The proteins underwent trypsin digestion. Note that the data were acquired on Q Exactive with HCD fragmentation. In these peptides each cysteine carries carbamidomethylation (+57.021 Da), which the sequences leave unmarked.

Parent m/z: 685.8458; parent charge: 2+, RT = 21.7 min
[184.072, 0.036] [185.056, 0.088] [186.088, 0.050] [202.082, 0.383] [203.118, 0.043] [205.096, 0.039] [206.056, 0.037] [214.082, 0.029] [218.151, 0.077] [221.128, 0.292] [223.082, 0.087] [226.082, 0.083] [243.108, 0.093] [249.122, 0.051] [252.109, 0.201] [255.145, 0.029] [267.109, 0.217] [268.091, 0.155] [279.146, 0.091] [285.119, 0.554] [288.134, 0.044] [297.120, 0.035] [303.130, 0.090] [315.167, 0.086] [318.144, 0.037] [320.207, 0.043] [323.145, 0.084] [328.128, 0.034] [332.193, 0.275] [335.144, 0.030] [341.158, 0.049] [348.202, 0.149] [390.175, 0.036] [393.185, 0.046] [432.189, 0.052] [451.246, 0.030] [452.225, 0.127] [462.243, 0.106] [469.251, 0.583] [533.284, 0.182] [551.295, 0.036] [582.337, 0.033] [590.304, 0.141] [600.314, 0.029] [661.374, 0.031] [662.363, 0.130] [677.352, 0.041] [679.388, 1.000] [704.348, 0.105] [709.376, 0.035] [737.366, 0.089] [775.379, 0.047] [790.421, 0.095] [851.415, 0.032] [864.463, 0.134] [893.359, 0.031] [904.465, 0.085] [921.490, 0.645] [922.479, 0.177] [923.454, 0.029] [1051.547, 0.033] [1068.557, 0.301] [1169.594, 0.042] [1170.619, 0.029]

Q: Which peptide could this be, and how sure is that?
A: NSTFGGQPLHNAK
Confidence: 99%
Close rivals: n/a

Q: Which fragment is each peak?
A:
ion	m/z
y2	218.151
y3	332.193
y4	469.251
y5	582.337
y6	679.388
y8	864.463
y9	921.490
y10	1068.557
y11	1169.594
b2	202.082
b3	303.130
y3-NH3	315.167
y4-NH3	452.225
y6-NH3	662.363
y7-NH3	790.421
y9-NH3	904.465
b2-H2O	184.072
b2-NH3	185.056
b3-H2O	285.119
b4-H2O	432.189
int(GQ)	186.088
int(FG)	205.096
int(TF-CO)	221.128
int(GGQ)	243.108
int(TF)	249.122
int(HN)	252.109
int(HNA)	323.145
int(PLH)	348.202
int(FGGQ)	390.175
int(PLHN)	462.243
int(PLHNA)	533.284

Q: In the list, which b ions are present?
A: b2 and b3.